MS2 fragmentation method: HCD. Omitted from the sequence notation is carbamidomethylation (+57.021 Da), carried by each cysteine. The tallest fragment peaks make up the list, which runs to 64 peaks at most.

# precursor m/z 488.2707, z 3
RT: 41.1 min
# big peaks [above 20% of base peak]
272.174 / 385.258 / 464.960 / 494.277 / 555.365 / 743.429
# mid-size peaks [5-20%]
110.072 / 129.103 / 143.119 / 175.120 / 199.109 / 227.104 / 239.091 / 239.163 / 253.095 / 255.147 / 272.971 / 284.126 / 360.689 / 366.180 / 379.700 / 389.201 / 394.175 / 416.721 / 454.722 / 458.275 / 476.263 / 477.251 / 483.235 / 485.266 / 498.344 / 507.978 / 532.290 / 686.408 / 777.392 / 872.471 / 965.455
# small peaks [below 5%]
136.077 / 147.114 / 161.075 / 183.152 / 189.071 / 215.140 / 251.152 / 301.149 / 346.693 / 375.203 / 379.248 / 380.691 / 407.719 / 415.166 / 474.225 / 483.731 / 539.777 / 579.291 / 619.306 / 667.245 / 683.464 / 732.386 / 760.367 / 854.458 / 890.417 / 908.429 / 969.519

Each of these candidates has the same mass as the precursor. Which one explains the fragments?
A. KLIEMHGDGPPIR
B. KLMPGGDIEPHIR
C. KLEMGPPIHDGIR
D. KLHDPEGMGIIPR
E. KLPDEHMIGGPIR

D
Count the b and y ions that match: 3 for A, 1 for B, 1 for C, 20 for D and 5 for E.

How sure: very high
Ions assigned: 110.072 -> imm. H, 161.075 -> internal-GM-28, 175.120 -> y(1), 189.071 -> internal-GM, 199.109 -> internal-PE-28, 227.104 -> internal-PE, 251.152 -> internal-LH, 253.095 -> internal-HD, 255.147 -> y(2)-17, 272.174 -> y(2), 284.126 -> internal-PEG, 360.689 -> b(6)^2, 366.180 -> internal-LHD, 379.248 -> b(3), 380.691 -> b(7)-17^2, 385.258 -> y(3), 389.201 -> b(7)^2, 415.166 -> internal-PEGM, 454.722 -> b(8)^2, 474.225 -> b(9)-18^2, 476.263 -> b(4)-18, 477.251 -> b(4)-17, 483.235 -> b(9)^2, 485.266 -> y(9)^2, 494.277 -> b(4), 498.344 -> y(4), 539.777 -> b(10)^2, 555.365 -> y(5), 686.408 -> y(6), 743.429 -> y(7), 760.367 -> b(7)-17, 777.392 -> b(7), 854.458 -> y(8)-18, 872.471 -> y(8), 890.417 -> b(8)-18, 908.429 -> b(8), 965.455 -> b(9), 969.519 -> y(9)